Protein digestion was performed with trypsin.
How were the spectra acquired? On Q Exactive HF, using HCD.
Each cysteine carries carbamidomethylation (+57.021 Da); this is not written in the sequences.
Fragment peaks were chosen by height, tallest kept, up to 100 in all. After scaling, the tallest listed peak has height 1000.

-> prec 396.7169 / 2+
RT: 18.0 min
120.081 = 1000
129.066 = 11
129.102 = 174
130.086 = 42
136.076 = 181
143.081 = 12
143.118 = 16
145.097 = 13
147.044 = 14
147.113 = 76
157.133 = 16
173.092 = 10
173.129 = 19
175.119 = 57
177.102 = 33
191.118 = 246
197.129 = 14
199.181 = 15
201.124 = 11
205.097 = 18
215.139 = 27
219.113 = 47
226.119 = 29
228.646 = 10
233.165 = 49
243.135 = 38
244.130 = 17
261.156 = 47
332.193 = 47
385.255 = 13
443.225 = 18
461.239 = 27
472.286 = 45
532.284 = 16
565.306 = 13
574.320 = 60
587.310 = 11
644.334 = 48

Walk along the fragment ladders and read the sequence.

Since the precursor at m/z 396.7169 has charge 2+, its neutral mass is 791.419 Da.

y ions: C-terminus first, starting mass water plus a proton (19.018):
y1 147.113: +128.095 = K
y2 261.156: +114.043 = N
y? 574.320: +313.164 = a stretch of undetermined residues
Final y -> MH+: 218.11 = a gap consistent with A + F

With a proton (1.007) as the starting point, the b ladder from the N-terminus reads:
b2 219.113: +218.106 = a gap consistent with A + F
b3 332.193: +113.080 = L/I
b4 461.239: +129.046 = E
Going from the last b ion to the whole peptide (MH+ minus water): 313.18 = a stretch of undetermined residues

Given the precursor mass, the b ion at 461.239 and the y ion at 261.156 break bonds that are 71.04 apart: A

Result: (218.106 Da)LEANK, incomplete where a mass is shown. Any L could be I.

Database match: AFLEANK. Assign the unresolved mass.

Gap 218.106 -> AF (218.106)
Total: 791.418 Da calculated, 791.419 Da from the precursor.

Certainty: almost certain, 99%
Assigned peaks:
147.113  y(1)
261.156  y(2)
574.320  y(5)
219.113  b(2)
332.193  b(3)
461.239  b(4)
129.102  y(1)-H2O
130.086  y(1)-NH3
244.130  y(2)-NH3
443.225  b(4)-H2O
191.118  a(2)
215.139  int(LE-CO)
243.135  int(LE)
120.081  imm(F)